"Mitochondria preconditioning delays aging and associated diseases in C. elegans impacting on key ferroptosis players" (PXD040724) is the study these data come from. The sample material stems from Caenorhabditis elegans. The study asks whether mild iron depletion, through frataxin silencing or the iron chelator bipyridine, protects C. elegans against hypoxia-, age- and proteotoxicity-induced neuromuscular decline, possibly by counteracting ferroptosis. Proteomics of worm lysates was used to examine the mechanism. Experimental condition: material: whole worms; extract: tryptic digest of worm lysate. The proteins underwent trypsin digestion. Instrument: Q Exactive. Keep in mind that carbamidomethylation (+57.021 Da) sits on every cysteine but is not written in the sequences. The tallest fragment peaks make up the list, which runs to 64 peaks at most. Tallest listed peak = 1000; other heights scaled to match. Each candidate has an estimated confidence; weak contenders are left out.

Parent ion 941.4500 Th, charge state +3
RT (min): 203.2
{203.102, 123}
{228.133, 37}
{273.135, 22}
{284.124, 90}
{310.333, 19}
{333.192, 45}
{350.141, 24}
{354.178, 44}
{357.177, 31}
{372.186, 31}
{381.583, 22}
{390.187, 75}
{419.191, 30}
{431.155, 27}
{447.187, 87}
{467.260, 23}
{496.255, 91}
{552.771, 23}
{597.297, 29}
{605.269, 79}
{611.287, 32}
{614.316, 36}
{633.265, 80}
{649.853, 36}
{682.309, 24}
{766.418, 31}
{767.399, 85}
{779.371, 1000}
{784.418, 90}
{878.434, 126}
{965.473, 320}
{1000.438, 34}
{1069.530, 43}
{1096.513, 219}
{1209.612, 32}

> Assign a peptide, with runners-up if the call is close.
GSINLEGLGEVNWDELMSVPADYWK
Chance of being right: 99%

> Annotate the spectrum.
333.192 is y(2), 496.255 is y(3), 611.287 is y(4), 682.309 is y(5), 779.371 is y(6), 390.187 is y(6)++, 878.434 is y(7), 965.473 is y(8), 1096.513 is y(9), 1209.612 is y(10), 372.186 is b(4), 614.316 is b(6), 784.418 is b(8), 354.178 is b(4)-H2O, 467.260 is b(5)-H2O, 597.297 is b(6)-NH3, 766.418 is b(8)-H2O, 767.399 is b(8)-NH3, 228.133 is internal IN, 284.124 is internal PAD, 357.177 is internal NLE, 431.155 is internal WDE, 447.187 is internal PADY, 633.265 is internal PADYW